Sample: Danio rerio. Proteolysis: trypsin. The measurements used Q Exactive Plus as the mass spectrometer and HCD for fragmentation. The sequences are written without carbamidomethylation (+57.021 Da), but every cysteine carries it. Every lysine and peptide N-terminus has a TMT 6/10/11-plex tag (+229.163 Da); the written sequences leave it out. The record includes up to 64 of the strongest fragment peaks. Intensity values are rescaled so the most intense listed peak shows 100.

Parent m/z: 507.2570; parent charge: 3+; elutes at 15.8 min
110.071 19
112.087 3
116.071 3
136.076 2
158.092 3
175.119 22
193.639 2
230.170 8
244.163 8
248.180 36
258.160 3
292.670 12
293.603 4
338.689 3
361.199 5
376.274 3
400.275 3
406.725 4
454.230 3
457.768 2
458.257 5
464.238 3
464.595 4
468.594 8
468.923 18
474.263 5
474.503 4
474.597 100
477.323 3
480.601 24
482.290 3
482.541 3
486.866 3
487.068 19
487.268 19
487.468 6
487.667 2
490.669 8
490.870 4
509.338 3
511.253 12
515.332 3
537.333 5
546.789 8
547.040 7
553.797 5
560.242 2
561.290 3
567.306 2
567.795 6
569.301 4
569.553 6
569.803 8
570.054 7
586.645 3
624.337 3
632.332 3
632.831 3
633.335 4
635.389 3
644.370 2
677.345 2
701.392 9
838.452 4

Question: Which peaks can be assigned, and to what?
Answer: 474.597 [precursor-H3PO4(3+)] | 175.119 [y1] | 110.071 [imm. H] | 511.253 [b7-H3PO4(2+)] | 292.670 [b3-H3PO4(2+)] | 701.392 [y6] | 230.170 [intact tag] | 567.795 [b8-H3PO4(2+)] | 361.199 [b4-H3PO4(2+)] | 838.452 [y7] | 158.092 [y1-NH3] | 515.332 [y4] | 624.337 [b9-H3PO4(2+)] | 258.160 [b2(2+)] | 112.087 [imm. R-NH3] | 454.230 [b6-H3PO4(2+)] | 560.242 [b7(2+)] | 644.370 [y5] | 193.639 [b1(2+)]

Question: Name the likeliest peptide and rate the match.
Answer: RES[+79.9663]HGENLLR
Confidence: 0.99